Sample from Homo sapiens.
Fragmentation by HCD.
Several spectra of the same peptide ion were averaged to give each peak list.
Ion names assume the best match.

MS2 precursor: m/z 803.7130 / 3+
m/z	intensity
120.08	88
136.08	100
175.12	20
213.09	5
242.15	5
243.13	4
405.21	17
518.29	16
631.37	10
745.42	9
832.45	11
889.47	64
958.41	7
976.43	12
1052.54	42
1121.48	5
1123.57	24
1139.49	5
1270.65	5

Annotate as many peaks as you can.
175.12: y1 | 405.21: y3 | 518.29: y4 | 631.37: y5 | 745.42: y6 | 832.45: y7 | 889.47: y8 | 1052.54: y9 | 1123.57: y10 | 1270.65: y11 | 976.43: b9 | 1139.49: b10 | 958.41: b9-H2O | 1121.48: b10-H2O | 213.09: internal PD | 120.08: imm(F) | 136.08: imm(Y)

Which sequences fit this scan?
TGPDEESFLYFAYGSNLLTER
Estimated probability: 99%

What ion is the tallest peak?
The peak at m/z 136.08 is imm(Y): the immonium ion of tyrosine.

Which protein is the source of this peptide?
Gamma-glutamylcyclotransferase (GGCT, O75223), residues 10 to 30.

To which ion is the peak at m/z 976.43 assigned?
The signal at m/z 976.43 is annotated b9: the first 9 residues (TGPDEESFL), charge 1+.